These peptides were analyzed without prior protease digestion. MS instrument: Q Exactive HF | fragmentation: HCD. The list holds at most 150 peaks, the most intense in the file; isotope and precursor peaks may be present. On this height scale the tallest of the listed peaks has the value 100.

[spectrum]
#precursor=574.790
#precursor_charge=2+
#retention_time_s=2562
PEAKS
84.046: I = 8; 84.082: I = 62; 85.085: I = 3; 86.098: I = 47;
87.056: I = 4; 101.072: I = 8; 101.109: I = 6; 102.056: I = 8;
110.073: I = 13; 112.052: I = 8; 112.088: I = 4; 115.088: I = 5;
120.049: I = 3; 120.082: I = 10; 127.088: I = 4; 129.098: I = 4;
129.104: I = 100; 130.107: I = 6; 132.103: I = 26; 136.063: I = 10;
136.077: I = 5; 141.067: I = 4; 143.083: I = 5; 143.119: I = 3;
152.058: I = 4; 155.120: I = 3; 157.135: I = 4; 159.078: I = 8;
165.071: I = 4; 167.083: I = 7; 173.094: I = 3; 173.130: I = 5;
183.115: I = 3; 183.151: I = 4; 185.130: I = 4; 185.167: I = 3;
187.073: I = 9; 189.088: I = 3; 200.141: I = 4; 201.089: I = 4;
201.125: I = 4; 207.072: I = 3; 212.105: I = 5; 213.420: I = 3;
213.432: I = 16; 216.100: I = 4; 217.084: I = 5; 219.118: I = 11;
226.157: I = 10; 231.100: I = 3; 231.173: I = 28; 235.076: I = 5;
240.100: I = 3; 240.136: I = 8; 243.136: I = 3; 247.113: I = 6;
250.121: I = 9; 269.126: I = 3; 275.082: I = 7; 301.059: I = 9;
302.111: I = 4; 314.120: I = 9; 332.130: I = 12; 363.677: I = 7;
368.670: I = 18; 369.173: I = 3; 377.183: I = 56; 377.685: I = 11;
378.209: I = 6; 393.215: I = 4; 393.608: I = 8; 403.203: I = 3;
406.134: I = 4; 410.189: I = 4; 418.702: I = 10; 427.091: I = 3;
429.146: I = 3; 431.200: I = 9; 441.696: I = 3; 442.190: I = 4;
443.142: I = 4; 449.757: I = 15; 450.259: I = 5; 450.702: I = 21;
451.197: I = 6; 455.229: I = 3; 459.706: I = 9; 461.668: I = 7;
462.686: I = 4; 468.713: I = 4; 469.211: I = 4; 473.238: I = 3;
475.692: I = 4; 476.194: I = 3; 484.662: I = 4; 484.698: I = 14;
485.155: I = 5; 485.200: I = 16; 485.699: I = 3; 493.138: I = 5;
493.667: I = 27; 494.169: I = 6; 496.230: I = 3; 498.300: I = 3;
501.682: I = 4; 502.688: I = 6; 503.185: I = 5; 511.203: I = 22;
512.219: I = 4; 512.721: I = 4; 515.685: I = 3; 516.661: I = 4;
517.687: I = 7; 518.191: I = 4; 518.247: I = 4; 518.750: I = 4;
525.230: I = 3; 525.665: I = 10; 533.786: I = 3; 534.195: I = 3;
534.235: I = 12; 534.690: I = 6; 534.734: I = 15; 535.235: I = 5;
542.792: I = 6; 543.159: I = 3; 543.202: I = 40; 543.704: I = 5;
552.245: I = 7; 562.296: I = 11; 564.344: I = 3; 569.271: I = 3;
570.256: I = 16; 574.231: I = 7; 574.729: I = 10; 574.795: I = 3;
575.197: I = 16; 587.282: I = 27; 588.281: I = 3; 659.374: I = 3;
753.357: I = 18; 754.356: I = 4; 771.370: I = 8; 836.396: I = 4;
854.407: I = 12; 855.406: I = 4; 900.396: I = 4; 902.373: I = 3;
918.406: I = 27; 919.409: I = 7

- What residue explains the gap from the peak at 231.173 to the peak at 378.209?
  The residue matching the gap of 147.036 is methionine (M) with oxidation, residue mass 147.035.

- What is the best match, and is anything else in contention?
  {"KEQSNPSM[Oxidation]VL": "99%"}

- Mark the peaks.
  immonium E-H2O: 84.046
immonium K-NH3: 84.082
immonium K-NH3 iso1: 85.085
immonium L/I: 86.098
immonium N: 87.056
immonium Q: 101.072
a1: 101.109
immonium E: 102.056
y1: 132.103
y2: 231.173
b2-H2O: 240.136
internal-PSM[Oxidation]-H2O: 314.120
internal-PSM[Oxidation]: 332.130
b7-H2O++: 377.183
b7-H2O++ iso1: 377.685
y3: 378.209
internal-PSM[Oxidation]V: 431.200
b8-H2O++: 450.702
b8-NH3++: 451.197
b4-H2O: 455.229
b8++: 459.706
b4: 473.238
y5-CH4SO: 498.300
precursor-CH4SO++: 542.792
y5: 562.296
b5-H2O: 569.271
b5-NH3: 570.256
precursor++: 574.795
b5: 587.282
b5 iso1: 588.281
b7-H2O: 753.357
b7-H2O iso1: 754.356
b7: 771.370
b8-CH4SO: 854.407
b8-CH4SO iso1: 855.406
b8-H2O: 900.396
b8: 918.406
b8 iso1: 919.409

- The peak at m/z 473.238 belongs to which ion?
  Ion: b4. m/z: 473.238. Corresponds to the first 4 residues (KEQS), charge 1+.